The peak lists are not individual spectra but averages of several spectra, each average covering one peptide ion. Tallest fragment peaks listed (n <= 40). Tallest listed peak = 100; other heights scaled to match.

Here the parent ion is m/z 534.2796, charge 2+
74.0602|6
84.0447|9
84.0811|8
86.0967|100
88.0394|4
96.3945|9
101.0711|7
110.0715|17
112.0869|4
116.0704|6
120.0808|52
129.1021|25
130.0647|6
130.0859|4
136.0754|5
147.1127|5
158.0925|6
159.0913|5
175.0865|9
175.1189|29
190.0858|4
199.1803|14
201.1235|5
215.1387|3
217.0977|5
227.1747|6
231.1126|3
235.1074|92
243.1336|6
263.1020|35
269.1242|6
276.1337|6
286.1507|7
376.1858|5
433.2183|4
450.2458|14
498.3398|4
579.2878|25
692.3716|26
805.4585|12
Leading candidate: DFLIEFQR
Confidence: 99%
Formula: C50H74N12O14 | Calculated monoisotopic mass: 1066.5447 Da | Bonds covered: 5 of 7 | Order not fixed by the main ion series: D1-F2, F6-Q7
Peak assignments: 84.0447 [E-H2O immonium]; 86.0967 [L/I immonium]; 88.0394 [a1]; 101.0711 [Q immonium]; 112.0869 [R-NH3 immonium]; 120.0808 [F immonium]; 158.0925 [y1-NH3]; 175.1189 [y1]; 199.1803 [int. LI-CO]; 215.1387 [int. IE-CO]; 227.1747 [int. LI]; 235.1074 [a2]; 243.1336 [int. IE]; 263.1020 [b2]; 276.1337 [int. FQ]; 286.1507 [y2-NH3]; 376.1858 [b3]; 433.2183 [y3-NH3]; 450.2458 [y3]; 579.2878 [y4]; 692.3716 [y5]; 805.4585 [y6]

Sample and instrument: The sample was taken from Escherichia coli. Note that fragmentation was by HCD.